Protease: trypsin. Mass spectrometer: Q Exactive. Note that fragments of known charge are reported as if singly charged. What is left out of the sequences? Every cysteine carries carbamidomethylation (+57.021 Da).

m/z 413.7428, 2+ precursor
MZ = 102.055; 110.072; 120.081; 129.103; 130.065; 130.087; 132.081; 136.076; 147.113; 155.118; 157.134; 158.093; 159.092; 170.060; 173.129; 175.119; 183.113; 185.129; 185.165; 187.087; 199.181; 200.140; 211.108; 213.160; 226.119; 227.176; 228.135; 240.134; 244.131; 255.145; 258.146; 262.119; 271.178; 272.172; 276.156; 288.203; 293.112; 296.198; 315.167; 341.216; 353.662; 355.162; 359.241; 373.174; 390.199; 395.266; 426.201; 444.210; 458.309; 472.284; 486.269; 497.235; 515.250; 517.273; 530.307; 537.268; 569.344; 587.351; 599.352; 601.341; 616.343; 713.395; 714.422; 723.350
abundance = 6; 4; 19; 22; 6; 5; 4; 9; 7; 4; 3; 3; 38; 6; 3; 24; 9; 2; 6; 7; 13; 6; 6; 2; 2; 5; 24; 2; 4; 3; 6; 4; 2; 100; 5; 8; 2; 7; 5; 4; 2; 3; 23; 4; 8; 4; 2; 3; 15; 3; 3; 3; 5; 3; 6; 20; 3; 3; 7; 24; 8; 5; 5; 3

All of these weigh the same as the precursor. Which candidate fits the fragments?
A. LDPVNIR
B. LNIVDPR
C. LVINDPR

(B)

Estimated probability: 98%
Marked peaks: y2 at 272.172; b2 at 228.135; y1 at 175.119; y5 at 599.352; b2-NH3 at 211.108; a2 at 200.140; y6 at 713.395; b3 at 341.216; y4 at 486.269; y2-NH3 at 255.145; y1-NH3 at 158.093